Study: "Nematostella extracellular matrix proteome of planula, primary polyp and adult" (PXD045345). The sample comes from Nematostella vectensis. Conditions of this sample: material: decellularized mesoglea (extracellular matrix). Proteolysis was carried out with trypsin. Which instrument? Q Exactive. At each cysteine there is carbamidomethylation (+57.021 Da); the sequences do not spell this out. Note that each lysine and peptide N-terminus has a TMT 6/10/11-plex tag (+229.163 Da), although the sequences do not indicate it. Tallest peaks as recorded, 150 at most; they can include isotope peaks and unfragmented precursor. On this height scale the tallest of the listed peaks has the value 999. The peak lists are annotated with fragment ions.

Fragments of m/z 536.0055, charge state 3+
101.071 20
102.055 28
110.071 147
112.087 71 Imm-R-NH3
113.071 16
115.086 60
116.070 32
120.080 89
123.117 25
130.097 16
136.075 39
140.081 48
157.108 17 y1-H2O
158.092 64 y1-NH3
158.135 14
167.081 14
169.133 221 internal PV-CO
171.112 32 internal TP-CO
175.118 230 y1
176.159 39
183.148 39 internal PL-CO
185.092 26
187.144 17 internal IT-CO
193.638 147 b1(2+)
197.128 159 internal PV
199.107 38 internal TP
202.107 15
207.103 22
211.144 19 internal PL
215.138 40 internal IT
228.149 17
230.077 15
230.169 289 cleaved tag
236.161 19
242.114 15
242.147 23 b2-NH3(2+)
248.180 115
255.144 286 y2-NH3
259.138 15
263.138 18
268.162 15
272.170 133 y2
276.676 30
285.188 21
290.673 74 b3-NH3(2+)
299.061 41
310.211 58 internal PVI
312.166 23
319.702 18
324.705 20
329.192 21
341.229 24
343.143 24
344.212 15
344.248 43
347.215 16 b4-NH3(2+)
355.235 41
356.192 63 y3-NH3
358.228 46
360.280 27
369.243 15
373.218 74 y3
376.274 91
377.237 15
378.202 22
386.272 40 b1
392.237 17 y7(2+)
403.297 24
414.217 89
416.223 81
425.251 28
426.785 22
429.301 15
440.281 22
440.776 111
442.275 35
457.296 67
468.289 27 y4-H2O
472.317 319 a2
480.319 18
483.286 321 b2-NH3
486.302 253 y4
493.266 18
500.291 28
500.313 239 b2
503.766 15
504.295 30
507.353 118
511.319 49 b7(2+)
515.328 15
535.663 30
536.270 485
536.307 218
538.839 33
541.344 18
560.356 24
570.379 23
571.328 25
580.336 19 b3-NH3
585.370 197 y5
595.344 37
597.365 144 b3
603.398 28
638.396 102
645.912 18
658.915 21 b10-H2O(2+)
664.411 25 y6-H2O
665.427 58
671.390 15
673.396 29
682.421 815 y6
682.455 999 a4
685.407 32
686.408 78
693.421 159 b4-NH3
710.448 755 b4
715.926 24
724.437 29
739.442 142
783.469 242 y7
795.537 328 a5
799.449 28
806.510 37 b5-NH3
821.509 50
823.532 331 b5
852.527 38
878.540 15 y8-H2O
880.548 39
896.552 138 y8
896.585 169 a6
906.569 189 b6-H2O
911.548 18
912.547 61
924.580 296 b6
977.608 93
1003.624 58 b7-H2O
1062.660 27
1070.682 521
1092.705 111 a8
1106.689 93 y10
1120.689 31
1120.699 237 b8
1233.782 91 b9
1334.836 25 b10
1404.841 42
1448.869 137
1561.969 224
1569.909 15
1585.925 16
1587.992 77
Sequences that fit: {"RNPLITPVITPR": 0.99}
Chemical formula: C70[13C]4H129N20[15N]O18; Precursor mass error: +1.1 ppm; Intensity explained: 64%; Source protein: Guanine deaminase (NEMVEDRAFT_v1g244236, A7SC37); Residues: 199-210